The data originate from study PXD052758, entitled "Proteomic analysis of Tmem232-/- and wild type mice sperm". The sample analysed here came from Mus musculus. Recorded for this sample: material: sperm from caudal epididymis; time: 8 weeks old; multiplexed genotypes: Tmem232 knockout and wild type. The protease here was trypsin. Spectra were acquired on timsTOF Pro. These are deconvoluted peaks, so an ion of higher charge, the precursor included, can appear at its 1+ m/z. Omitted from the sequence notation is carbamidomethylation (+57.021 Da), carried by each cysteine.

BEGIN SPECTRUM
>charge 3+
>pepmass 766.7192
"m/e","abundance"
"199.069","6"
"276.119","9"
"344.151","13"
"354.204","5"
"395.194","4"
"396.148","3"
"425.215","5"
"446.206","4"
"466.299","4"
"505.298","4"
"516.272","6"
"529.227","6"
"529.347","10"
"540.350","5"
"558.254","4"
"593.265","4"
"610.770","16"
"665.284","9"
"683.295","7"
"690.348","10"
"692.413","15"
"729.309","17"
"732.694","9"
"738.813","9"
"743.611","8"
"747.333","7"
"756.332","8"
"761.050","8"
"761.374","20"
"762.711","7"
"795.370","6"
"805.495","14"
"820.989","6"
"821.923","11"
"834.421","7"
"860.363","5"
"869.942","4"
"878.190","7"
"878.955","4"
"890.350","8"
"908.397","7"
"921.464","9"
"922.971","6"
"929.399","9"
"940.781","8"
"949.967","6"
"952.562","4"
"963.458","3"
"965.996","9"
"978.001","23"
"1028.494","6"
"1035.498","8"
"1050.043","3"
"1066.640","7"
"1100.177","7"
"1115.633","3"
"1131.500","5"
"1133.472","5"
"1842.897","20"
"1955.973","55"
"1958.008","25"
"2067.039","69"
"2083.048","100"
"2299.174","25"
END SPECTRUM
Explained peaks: b2-NH3 = 199.069, b3 = 344.151, y4 = 529.347, b11-NH3²⁺ = 665.284, y5 = 692.413, b12-NH3²⁺ = 738.813, b12²⁺ = 747.333, precursor-NH3³⁺ = 761.050, b13-NH3²⁺ = 795.370, y6 = 805.495, y14²⁺ = 921.464, y7 = 952.562, y15²⁺ = 978.001, y8 = 1115.633, y16 = 2083.048
Interpretation: SQQLSNDHICYFLYQILR
Probability: 90%
PTMs: only the fixed ones
Calculated mass: 2297.1263 Da
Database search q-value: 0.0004
From protein: Mitogen-activated protein kinase 3 (Mapk3, Q63844)
Protein positions: 136-153
Taxon: Mus musculus
Precursor neutral mass: 2297.136 Da
Order taken from the database: S1-Q2, S5-C10, Q15-R18